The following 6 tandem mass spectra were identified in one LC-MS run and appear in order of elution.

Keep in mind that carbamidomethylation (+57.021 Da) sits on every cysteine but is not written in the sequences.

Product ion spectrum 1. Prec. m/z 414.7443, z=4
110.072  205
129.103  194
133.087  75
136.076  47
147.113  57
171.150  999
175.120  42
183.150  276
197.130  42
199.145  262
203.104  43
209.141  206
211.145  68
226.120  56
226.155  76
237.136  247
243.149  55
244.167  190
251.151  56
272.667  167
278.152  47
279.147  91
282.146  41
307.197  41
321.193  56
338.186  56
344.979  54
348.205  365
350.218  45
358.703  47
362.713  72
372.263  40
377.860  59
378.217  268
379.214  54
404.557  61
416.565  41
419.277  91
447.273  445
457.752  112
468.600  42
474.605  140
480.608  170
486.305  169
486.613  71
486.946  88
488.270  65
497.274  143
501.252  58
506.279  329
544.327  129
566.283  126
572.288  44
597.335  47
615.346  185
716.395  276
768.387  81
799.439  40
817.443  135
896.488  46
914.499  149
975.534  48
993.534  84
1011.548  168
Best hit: VVPIHVPPTTENKPK, 99%
Elemental formula: C76H126N20O21
Theoretical neutral mass: 1654.9406 Da
Fragment matches:
- 171.150: a2
- 447.273: int(VPIH)
- 348.205: int(PIH)
- 506.279: y9^2
- 183.150: int(PI-28)
- 716.395: y6
- 199.145: b2
- 237.136: int(HV)
- 209.141: int(HV-28)
- 110.072: imm. H
- 129.103: y1-18
- 244.167: y2
- 615.346: y5
- 486.305: y4
- 1011.548: y9
- 914.499: y8
- 497.274: y9-18^2
- 817.443: y7
- 544.327: int(PIHVP)
- 457.752: y8^2
- 486.946: y13^3 13C
- 993.534: y9-18
- 226.155: y2-18
- 486.613: y13^3
- 211.145: int(PI)
- 147.113: y1
- 251.151: int(IH)
- 358.703: y6^2
- 597.335: y5-18
- 896.488: y8-18
- 350.218: int(IHV)
- 203.104: int(TT)
- 197.130: int(VP)
- 416.565: y11^3
- 372.263: y3
- 799.439: y7-18

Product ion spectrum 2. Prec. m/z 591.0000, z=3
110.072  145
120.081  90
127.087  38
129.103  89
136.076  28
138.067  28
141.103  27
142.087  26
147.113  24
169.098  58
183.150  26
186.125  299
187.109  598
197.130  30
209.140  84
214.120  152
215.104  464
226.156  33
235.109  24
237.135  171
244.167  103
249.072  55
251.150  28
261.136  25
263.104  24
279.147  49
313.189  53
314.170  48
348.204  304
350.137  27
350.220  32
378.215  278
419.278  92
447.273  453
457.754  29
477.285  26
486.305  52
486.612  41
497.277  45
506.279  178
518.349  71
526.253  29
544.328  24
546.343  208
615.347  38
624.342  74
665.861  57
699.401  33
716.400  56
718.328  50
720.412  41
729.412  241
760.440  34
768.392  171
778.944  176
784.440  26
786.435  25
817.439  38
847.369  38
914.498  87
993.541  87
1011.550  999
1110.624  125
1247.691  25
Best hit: N[+0.9840]VVPIHVPPTTENKPK, 98%
Elemental formula: C80H131N21O24
Theoretical neutral mass: 1769.9676 Da
Fragment matches:
- 1011.550: y9
- 187.109: a2
- 215.104: b2
- 447.273: int(VPIH)
- 348.204: int(PIH)
- 729.412: y13^2
- 506.279: y9^2
- 778.944: y14^2
- 237.135: int(HV)
- 110.072: imm. H
- 1110.624: y10
- 244.167: y2
- 129.103: y1-18
- 993.541: y9-18
- 914.498: y8
- 209.140: int(HV-28)
- 624.342: y11^2
- 716.400: y6
- 486.305: y4
- 314.170: b3
- 497.277: y9-18^2
- 720.412: y13-18^2
- 486.612: y13^3
- 615.347: y5
- 817.439: y7
- 760.440: b7
- 226.156: y2-18
- 350.220: int(IHV)
- 197.130: int(VP)
- 526.253: int(PPTTE)
- 457.754: y8^2
- 251.150: int(IH)
- 1247.691: y11
- 544.328: int(PIHVP)
- 147.113: y1

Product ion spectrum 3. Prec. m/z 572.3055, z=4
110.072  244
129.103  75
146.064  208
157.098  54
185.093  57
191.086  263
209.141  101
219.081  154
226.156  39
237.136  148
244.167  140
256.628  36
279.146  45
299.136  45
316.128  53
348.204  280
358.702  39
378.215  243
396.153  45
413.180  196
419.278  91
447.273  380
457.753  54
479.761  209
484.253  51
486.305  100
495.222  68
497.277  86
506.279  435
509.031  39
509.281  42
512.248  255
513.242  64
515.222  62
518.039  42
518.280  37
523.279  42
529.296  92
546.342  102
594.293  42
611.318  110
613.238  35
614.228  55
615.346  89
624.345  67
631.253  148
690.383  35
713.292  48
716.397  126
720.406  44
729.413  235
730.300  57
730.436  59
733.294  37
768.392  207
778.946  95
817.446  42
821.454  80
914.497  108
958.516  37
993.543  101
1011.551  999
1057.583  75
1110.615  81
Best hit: MSPSNNVVPIHVPPTTENKPK, 99%
Elemental formula: C100H164N28O31S
Theoretical neutral mass: 2285.1838 Da
Fragment matches:
- 1011.551: y9
- 506.279: y9^2
- 447.273: int(VPIH)
- 348.204: int(PIH)
- 191.086: a2
- 512.248: int(PSNNV)
- 110.072: imm. H
- 729.413: y13^2
- 413.180: int(PSNN)
- 219.081: b2
- 631.253: b6
- 237.136: int(HV)
- 244.167: y2
- 716.397: y6
- 611.318: int(PSNNVV)
- 914.497: y8
- 993.543: y9-18
- 209.141: int(HV-28)
- 486.305: y4
- 778.946: y14^2
- 615.346: y5
- 497.277: y9-18^2
- 1110.615: y10
- 129.103: y1-18
- 624.345: y11^2
- 185.093: int(SP)
- 614.228: b6-17
- 157.098: int(SP-28)
- 457.753: y8^2
- 316.128: int(SNN)
- 713.292: b7-17
- 299.136: int(PSN)
- 720.406: y13-18^2
- 817.446: y7
- 226.156: y2-18
- 358.702: y6^2
- 613.238: b6-18

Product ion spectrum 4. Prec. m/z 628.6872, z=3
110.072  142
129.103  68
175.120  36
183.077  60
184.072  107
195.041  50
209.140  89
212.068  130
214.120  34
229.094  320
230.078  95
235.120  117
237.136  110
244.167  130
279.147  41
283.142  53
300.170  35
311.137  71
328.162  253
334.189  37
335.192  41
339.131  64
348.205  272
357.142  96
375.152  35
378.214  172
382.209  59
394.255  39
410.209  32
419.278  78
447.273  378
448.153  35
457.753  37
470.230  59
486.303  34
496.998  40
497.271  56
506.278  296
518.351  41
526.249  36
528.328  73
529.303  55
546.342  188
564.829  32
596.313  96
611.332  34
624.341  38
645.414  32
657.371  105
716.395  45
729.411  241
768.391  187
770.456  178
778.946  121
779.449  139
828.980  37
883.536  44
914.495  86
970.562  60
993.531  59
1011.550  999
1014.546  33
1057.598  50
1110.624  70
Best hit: NNVVPIHVPPTTENKPK, 99%
Elemental formula: C84H138N24O25
Theoretical neutral mass: 1883.0265 Da
Fragment matches:
- 1011.550: y9
- 447.273: int(VPIH)
- 229.094: b2
- 506.278: y9^2
- 348.205: int(PIH)
- 328.162: b3
- 729.411: y13^2
- 110.072: imm. H
- 779.449: y14^2 13C
- 244.167: y2
- 212.068: b2-17
- 778.946: y14^2
- 237.136: int(HV)
- 209.140: int(HV-28)
- 914.495: y8
- 311.137: b3-17
- 1110.624: y10
- 129.103: y1-18
- 993.531: y9-18
- 497.271: y9-18^2
- 716.395: y6
- 624.341: y11^2
- 334.189: int(HVP)
- 457.753: y8^2
- 526.249: int(PPTTE)
- 300.170: a3
- 214.120: int(NV)
- 486.303: y4
- 410.209: b4-17

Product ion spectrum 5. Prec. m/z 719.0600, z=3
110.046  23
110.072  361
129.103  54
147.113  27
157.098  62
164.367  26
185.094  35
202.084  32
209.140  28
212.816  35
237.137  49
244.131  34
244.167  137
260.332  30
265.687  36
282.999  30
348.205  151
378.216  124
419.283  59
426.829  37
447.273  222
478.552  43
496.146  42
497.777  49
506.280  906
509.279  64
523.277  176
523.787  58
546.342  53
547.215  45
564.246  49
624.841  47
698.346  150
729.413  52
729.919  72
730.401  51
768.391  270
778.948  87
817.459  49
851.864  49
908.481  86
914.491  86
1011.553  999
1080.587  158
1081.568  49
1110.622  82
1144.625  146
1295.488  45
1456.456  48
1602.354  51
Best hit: SPSNNVVPIHVPPTTENKPK, 90%
Elemental formula: C95H155N27O30
Theoretical neutral mass: 2154.1433 Da
Fragment matches:
- 1011.553: y9
- 506.280: y9^2
- 110.072: imm. H
- 447.273: int(VPIH)
- 523.277: b10^2
- 348.205: int(PIH)
- 698.346: b7
- 1144.625: b11
- 244.167: y2
- 778.948: y14^2
- 908.481: b9
- 914.491: y8
- 1110.622: y10
- 729.919: y13^2 13C
- 157.098: a2
- 129.103: y1-18
- 729.413: y13^2
- 237.137: int(HV)
- 185.094: b2
- 244.131: a3
- 202.084: int(SN)
- 209.140: int(HV-28)
- 147.113: y1

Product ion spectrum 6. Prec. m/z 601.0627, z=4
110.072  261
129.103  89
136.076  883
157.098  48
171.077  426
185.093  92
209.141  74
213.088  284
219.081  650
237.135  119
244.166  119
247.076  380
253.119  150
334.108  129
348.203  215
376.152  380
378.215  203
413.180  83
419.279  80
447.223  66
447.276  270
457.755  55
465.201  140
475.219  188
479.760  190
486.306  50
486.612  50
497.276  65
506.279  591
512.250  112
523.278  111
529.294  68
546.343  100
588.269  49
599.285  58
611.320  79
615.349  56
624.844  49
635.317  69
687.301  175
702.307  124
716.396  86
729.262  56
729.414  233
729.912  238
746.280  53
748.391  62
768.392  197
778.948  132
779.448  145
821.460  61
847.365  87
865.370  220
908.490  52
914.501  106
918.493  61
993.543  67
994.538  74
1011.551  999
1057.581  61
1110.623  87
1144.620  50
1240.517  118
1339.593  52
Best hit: DMSPSNNVVPIHVPPTTENKPK, 99%
Elemental formula: C104H169N29O34S
Theoretical neutral mass: 2400.2107 Da
Fragment matches:
- 1011.551: y9
- 219.081: a2
- 506.279: y9^2
- 247.076: b2
- 447.276: int(VPIH)
- 110.072: imm. H
- 729.912: y13^2 13C
- 729.414: y13^2
- 348.203: int(PIH)
- 779.448: y14^2 13C
- 778.948: y14^2
- 334.108: b3
- 244.166: y2
- 237.135: int(HV)
- 512.250: int(PSNNV)
- 914.501: y8
- 185.093: int(SP)
- 129.103: y1-18
- 1110.623: y10
- 716.396: y6
- 413.180: int(PSNN)
- 611.320: int(PSNNVV)
- 209.141: int(HV-28)
- 994.538: y9-18 13C
- 993.543: y9-18
- 497.276: y9-18^2
- 615.349: y5
- 729.262: b7-17
- 457.755: y8^2
- 746.280: b7
- 486.612: y13^3
- 486.306: y4
- 157.098: int(SP-28)

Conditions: organism=Homo sapiens. Fragmented using HCD.